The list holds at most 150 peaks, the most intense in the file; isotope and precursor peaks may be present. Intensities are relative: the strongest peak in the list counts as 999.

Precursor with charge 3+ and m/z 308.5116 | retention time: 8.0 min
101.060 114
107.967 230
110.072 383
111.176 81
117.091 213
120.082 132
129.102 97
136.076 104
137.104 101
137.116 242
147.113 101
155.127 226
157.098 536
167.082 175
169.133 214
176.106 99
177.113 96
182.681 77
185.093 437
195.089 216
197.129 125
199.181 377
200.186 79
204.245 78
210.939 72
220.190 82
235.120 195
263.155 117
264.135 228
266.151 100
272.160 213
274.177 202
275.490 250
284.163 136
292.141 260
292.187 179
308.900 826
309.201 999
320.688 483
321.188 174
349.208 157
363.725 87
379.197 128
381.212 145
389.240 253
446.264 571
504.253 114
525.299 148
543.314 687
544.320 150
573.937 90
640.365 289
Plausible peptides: {"VPSPPPGHK[Label:13C(6)15N(2)]": "99%"}
Modified residues: a heavy SILAC label on K9 | Elemental formula: C36[13C]6H66N10[15N]2O11 | Calculated mass: 922.5116 Da | Precursor error: +1.5 ppm | Cleavages seen: 8 of 8 | Protein match: DNA topoisomerase 1 (TOP1, P11387) | Location: 392-400
Peak assignments: 110.072 is imm. H, 137.116 is y1-18, 155.127 is y1, 157.098 is int. PS-28, 167.082 is int. PS-18, 169.133 is a2, 185.093 is int. PS, 195.089 is int. GH, 197.129 is b2, 266.151 is b3-18, 272.160 is y5(2+), 274.177 is y2-18, 275.490 is y8(3+), 284.163 is b3, 292.141 is int. PGH, 292.187 is y2, 320.688 is y6(2+), 321.188 is y6(2+)+i, 349.208 is y3, 379.197 is int. PSPP, 381.212 is b4, 446.264 is y4, 543.314 is y5, 544.320 is y5+i, 640.365 is y6

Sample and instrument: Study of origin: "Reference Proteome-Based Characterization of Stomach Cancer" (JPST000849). Material from Homo sapiens was analysed. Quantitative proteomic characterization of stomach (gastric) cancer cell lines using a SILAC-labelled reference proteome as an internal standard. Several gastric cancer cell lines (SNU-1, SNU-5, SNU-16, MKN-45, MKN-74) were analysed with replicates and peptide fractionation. The sample: strain: MKN-74; material: cells; health: stomach cancer; fraction: fraction 7. The enzyme used for digestion was trypsin. Instrument used: Q Exactive. Fragmentation used: HCD.